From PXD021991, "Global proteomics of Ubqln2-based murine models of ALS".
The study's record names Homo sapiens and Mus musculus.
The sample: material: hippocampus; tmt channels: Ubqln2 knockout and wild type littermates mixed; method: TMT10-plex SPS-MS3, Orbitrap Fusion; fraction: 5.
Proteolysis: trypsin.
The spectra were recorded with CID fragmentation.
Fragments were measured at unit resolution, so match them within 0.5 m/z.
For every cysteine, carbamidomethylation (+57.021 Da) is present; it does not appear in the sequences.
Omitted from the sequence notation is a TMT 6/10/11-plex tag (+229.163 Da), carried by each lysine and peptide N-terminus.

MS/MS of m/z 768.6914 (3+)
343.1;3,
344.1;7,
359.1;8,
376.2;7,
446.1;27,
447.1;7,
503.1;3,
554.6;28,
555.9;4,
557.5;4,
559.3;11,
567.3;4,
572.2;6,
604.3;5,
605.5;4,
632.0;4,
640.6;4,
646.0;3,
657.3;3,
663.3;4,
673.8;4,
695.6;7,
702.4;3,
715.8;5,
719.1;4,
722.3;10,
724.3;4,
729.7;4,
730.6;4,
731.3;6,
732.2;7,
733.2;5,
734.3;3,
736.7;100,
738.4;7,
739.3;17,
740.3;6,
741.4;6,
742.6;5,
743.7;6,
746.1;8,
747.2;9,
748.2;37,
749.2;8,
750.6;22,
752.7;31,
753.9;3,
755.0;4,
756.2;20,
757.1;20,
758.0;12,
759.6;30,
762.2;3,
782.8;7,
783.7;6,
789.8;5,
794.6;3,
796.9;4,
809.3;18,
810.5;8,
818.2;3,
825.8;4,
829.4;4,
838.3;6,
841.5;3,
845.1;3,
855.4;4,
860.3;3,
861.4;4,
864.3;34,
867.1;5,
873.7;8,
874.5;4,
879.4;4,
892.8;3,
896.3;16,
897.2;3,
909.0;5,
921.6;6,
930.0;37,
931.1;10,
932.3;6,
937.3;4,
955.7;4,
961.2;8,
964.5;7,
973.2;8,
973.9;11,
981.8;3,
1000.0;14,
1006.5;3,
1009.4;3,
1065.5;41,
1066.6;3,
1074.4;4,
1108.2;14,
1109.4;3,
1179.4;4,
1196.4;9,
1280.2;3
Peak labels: [(359.1, "y3"), (446.1, "y4"), (559.3, "y5"), (722.3, "y6"), (809.3, "y7"), (896.3, "y8"), (1196.4, "y11"), (344.1, "b1"), (572.2, "b3"), (732.2, "b4"), (961.2, "b6"), (1108.2, "b7"), (554.6, "b7(2+)"), (748.2, "b11(2+)"), (930.0, "b14(2+)"), (973.9, "b15(2+)"), (1065.5, "b17(2+)"), (739.3, "b11-18(2+)"), (864.3, "b13-18(2+)"), (1000.0, "b16-18(2+)"), (447.1, "y4 M+1"), (810.5, "y7 M+1"), (897.2, "y8 M+1"), (1109.4, "b7 M+1")]
Putative peptide: NPMCDNFGDQSSYISAIR
Est. probability: 99%
Modified residues: only the fixed ones; Molecular formula: C94[13C]4H151N26[15N]O33S2; Calculated monoisotopic mass: 2303.0514 Da; Precursor mass error: +0.4 ppm; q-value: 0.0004; From protein: Nuclear RNA export factor 1 (Nxf1, Q99JX7); Residues: 324-341; Taxon: Mus musculus; Neutral mass: 2303.052 Da; Residues the ladder does not order: P2-M3, D5-N6, G8-Q10, A16-I17